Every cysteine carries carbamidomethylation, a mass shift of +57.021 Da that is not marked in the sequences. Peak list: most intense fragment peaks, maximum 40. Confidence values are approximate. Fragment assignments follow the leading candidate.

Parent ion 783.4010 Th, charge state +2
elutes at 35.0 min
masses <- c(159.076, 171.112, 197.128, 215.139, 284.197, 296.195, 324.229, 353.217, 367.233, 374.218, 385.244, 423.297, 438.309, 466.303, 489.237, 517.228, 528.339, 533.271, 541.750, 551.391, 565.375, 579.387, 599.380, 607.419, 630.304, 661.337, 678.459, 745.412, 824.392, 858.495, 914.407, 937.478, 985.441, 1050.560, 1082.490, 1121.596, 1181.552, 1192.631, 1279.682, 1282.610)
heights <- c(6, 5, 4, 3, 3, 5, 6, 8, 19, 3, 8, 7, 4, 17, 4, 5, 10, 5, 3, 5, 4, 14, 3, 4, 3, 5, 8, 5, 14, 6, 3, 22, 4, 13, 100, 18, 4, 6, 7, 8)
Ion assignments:
374.218 y3
489.237 y4
914.407 y7
985.441 y8
1082.490 y9
541.750 y9++
1181.552 y10
1282.610 y11
171.112 b2
284.197 b3
385.244 b4
367.233 b4-H2O
466.303 b5-H2O
197.128 VP internal
215.139 IT internal
Potential peptides:
#1 AVITVPAYFDDAQR 99%
Modified residues: none
Theoretical neutral mass: 1564.7886 Da
Error: -0.7 ppm
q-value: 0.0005
Protein: Chaperone protein DnaK (dnaK, A0A0D8FY77)
Location: 114-127

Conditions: Sample species: Ferrimicrobium acidiphilum DSM 19497. Experimental condition: strain: DSM 19497; material: cells. Proteolysis: trypsin. The spectra come from Orbitrap Fusion, and fragmentation was by HCD.